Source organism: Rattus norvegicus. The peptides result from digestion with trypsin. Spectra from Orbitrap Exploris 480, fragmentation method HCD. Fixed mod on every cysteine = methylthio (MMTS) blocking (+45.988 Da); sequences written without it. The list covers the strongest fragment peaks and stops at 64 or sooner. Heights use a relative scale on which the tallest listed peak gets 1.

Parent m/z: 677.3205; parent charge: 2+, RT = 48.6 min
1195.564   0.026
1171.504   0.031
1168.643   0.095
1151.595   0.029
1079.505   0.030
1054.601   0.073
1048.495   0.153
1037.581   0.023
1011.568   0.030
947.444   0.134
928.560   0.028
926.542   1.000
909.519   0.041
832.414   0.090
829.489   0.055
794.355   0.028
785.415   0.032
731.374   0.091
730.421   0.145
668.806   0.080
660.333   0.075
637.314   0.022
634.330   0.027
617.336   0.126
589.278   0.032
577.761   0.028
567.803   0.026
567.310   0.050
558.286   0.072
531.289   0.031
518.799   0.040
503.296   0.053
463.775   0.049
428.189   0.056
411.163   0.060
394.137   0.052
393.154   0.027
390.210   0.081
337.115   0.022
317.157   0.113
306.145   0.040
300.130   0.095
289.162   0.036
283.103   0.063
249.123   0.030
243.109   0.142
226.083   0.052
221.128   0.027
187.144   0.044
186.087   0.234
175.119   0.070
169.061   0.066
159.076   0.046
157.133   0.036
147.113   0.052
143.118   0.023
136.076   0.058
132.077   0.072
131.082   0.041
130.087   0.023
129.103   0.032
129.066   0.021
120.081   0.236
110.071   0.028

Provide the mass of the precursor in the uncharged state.
By the relation M = (m/z − 1.00728) × 2, M is 1352.626 Da.

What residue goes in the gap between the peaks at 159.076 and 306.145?
That is a gap of 147.069, so it matches phenylalanine (F) (residue mass 147.068).

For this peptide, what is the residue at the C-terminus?
R, arginine.

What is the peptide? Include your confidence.
SAFTDTAEENIR [very strong, 99%]

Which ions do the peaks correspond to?
120.081 = Imm-F; 131.082 = a2; 159.076 = b2; 175.119 = y1; 306.145 = b3; 531.289 = y4; 589.278 = y10-18^2; 660.333 = y5; 668.806 = parent-17^2; 731.374 = y6; 832.414 = y7; 947.444 = y8; 1048.495 = y9; 1195.564 = y10

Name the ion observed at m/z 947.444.
Identity of m/z 947.444: y8 - the last 8 residues (DTAEENIR), charge 1+.